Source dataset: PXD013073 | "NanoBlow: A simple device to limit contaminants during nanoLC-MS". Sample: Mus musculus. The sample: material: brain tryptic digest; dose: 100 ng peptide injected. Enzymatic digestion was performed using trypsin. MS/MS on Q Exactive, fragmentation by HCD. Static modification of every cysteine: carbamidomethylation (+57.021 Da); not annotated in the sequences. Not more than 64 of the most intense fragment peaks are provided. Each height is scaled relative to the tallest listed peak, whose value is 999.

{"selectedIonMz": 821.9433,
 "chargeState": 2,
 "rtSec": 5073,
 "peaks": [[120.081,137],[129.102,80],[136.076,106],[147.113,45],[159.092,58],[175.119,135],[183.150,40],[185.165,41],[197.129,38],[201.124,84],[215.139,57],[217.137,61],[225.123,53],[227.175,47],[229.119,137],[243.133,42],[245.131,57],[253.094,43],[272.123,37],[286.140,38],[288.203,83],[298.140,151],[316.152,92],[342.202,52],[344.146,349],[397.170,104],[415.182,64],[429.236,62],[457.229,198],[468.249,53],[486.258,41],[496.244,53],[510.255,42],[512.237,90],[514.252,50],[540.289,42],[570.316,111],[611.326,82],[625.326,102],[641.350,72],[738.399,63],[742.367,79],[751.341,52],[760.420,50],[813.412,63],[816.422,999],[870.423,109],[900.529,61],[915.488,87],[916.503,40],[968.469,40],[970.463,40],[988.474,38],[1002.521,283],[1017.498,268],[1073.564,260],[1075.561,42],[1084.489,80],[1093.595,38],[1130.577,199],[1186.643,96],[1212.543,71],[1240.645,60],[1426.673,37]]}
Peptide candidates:
- DLDLLASVPSPSSVSR (99%)
Modifications: none
Molecular formula: C70H119N19O26
Theoretical neutral mass: 1641.8574 Da
Matched intensity: 49%
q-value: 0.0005
Protein match: Stromal membrane-associated protein 2 (Smap2, Q7TN29)
Position in protein: 210-225
Precursor neutral mass: 1641.872 Da
Peak labels:
- 175.12: y1
- 197.13: int(VP)
- 201.12: a2
- 227.18: int(LL)
- 229.12: b2
- 272.12: int(SPS)
- 316.15: a3
- 342.20: int(LDL)
- 344.15: b3
- 429.24: a4
- 457.23: b4
- 570.32: b5
- 641.35: b6
- 816.42: y8
- 915.49: y9
- 1002.52: y10
- 1073.56: y11
- 1186.64: y12